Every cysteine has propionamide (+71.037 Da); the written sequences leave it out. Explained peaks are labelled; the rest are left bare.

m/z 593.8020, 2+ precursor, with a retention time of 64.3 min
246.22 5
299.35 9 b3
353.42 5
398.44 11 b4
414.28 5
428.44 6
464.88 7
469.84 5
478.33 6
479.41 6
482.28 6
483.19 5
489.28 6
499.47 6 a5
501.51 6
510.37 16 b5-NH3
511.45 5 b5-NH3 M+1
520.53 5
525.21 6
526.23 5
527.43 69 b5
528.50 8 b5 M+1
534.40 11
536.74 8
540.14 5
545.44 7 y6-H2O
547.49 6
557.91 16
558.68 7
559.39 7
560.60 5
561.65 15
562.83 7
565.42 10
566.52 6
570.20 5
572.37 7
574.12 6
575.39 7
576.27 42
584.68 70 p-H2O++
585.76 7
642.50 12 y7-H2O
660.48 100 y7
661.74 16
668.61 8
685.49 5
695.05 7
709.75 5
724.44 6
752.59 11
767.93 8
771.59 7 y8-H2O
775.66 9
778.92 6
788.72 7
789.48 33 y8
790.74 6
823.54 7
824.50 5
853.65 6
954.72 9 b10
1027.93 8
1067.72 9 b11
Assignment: ALNVEPDGTGLT
How sure: 0.99
Competing matches: -
Molecular formula: C50H83N13O20
Calculated mass: 1185.5877 Da
Mass error: +1.4 ppm
Bond coverage: 5 of 11
From protein: Peroxiredoxin-5, mitochondrial (PRDX5, P30044)
Neutral mass: 1185.589 Da

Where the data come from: Sample organism: Homo sapiens. The sample: material: neurons. Digestion: trypsin. MS2 spectra: CID, acquired on LTQ Orbitrap Velos. Expect fragment mass errors of up to 0.5 m/z.